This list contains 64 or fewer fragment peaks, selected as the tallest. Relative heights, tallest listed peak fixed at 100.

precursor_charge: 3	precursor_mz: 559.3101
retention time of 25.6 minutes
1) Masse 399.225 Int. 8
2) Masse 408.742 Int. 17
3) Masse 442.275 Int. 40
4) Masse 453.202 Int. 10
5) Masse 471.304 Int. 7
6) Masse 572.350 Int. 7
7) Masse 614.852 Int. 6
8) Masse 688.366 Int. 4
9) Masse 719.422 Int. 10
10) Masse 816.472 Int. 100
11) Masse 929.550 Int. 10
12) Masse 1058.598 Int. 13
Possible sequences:
1. GSGFVAVEIPFTPRAK, high, 90%
Mods: none | Theoretical neutral mass: 1674.9093 Da | Intensity explained: 77% | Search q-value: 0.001 | Observed mass: 1674.908 Da
Annotation:
1) Masse 399.225 Int. 8 = int VAVE
2) Masse 408.742 Int. 17 = y7++
3) Masse 442.275 Int. 40 = none
4) Masse 453.202 Int. 10 = none
5) Masse 471.304 Int. 7 = y4+
6) Masse 572.350 Int. 7 = y5+
7) Masse 614.852 Int. 6 = y11++
8) Masse 688.366 Int. 4 = none
9) Masse 719.422 Int. 10 = y6+
10) Masse 816.472 Int. 100 = y7+
11) Masse 929.550 Int. 10 = y8+
12) Masse 1058.598 Int. 13 = y9+

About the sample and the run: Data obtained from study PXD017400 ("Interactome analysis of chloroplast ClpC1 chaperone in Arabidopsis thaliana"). Organism: Arabidopsis thaliana. Recorded for this sample: material: rosette leaf, StrepTactin affinity eluate. Proteins were proteolysed with trypsin. What were the spectra measured on? Q Exactive.